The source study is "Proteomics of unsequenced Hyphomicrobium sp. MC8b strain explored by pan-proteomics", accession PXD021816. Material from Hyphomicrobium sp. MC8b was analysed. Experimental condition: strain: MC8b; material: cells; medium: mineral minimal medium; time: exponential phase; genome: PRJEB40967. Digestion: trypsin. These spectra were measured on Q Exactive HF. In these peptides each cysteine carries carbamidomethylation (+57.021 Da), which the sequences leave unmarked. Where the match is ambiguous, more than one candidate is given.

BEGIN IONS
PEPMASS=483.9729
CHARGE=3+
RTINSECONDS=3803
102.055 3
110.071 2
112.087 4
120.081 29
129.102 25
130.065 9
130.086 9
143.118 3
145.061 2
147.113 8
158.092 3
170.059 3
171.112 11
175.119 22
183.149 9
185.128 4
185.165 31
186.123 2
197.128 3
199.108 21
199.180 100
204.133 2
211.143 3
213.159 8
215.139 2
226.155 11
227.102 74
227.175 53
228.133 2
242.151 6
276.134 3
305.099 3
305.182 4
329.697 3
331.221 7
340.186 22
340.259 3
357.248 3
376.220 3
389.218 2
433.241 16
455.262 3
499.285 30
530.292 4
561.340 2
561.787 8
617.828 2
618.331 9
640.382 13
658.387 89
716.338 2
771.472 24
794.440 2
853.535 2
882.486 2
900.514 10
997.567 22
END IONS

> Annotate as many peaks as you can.
102.055  Imm-E
129.102  y1-H2O
130.086  y1-NH3
147.113  y1
183.149  int LP-CO
186.123  y2-H2O
199.108  int PE-CO
199.180  a2
204.133  y2
211.143  int LP
226.155  int PK
227.102  int PE
227.175  b2
305.182  y3
329.697  y7^2
340.186  int LPE
340.259  b3
376.220  y4
433.241  y5
455.262  int PKGAT
499.285  y10^2
561.340  y6
640.382  y7-H2O
658.387  y7
771.472  y8
900.514  y9
997.567  y10

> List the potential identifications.
ILLLPEIPKGATGK
Certainty: 0.99